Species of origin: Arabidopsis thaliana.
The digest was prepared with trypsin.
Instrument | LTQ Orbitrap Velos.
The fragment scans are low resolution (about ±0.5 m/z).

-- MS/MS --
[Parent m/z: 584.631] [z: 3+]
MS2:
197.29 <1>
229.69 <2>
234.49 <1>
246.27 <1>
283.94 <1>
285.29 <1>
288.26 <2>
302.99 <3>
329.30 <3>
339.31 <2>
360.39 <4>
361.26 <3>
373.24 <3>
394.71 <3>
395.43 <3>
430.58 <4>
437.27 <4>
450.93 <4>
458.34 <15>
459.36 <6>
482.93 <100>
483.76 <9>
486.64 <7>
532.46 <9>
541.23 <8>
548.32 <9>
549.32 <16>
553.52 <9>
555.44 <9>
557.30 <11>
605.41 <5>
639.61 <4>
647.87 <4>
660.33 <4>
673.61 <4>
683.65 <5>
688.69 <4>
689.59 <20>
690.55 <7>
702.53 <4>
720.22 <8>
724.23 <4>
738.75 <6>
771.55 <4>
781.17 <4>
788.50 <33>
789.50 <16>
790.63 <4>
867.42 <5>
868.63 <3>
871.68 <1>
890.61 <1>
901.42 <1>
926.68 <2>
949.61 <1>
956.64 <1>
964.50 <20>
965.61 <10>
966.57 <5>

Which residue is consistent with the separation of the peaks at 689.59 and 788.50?
Taking the difference yields 98.91, in agreement with valine (V), residue mass 99.07.

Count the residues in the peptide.
15 residues long.

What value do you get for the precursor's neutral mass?
The neutral mass is 1750.871 Da, from (m/z − 1.00728) × 3.

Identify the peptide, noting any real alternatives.
KIYVANVPFDM(+15.99)PADR
Estimated probability: 0.99

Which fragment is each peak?
229.69 -> y4++; 458.34 -> y4+; 459.36 -> y4+ 13C; 482.93 -> y8++; 532.46 -> y9++; 605.41 -> y5+; 647.87 -> b11++; 689.59 -> b6+; 690.55 -> b6+ 13C; 720.22 -> y6+; 771.55 -> b7-NH3+; 788.50 -> b7+; 867.42 -> y7+; 964.50 -> y8+; 965.61 -> y8+ 13C

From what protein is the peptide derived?
UBP1-associated protein 2C (UBA2C, Q9LKA4), residues 168 to 182.

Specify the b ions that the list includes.
b6, b7 and b11.